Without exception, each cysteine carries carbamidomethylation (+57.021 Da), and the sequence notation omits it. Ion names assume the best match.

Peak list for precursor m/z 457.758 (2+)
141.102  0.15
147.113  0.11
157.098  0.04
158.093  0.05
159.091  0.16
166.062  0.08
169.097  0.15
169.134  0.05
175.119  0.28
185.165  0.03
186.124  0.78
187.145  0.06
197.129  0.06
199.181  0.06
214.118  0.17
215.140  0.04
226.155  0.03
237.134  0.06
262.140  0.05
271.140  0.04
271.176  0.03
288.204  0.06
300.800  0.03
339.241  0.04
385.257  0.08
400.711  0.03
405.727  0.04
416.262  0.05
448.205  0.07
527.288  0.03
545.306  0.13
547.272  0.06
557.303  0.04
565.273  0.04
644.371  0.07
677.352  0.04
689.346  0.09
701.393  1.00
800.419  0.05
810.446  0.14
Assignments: 157.098 is internal-VG | 158.093 is y_1-NH3 | 175.119 is y_1 | 186.124 is a_2 | 214.118 is b_2 | 271.140 is b_3 | 271.176 is y_2-NH3 | 288.204 is y_2 | 416.262 is y_3 | 527.288 is y_4-H2O | 545.306 is y_4 | 644.371 is y_5 | 701.393 is y_6
Best hit: NVGVEQLR [secure]
Chemical formula: C38H67N13O13 | Share of listed intensity explained: 60% | Bond coverage: 6 of 7 | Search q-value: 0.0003 | From protein: Phosphatidylglycerophosphatase and protein-tyrosine phosphatase 1 (Ptpmt1, P0C089) | Taxon: Rattus norvegicus

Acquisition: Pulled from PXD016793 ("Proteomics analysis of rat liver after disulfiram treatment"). Source species: Rattus norvegicus. Liver homogenized in sodium deoxycholate buffer, reduced/alkylated (TCEP, chloroacetamide), trypsin digested, SDB-RPS StageTip cleanup; nanoLC C18 120 min gradient, Q Exactive HF-X DDA top20 HCD positive mode; MaxQuant LFQ. Sample details: strain: Sprague-Dawley; material: liver; treatment: disulfiram; dose: 100 mg/kg body weight; medium: standard diet; time: 12 weeks. The peptides come from proteins digested with trypsin. Precursor fragmentation: HCD.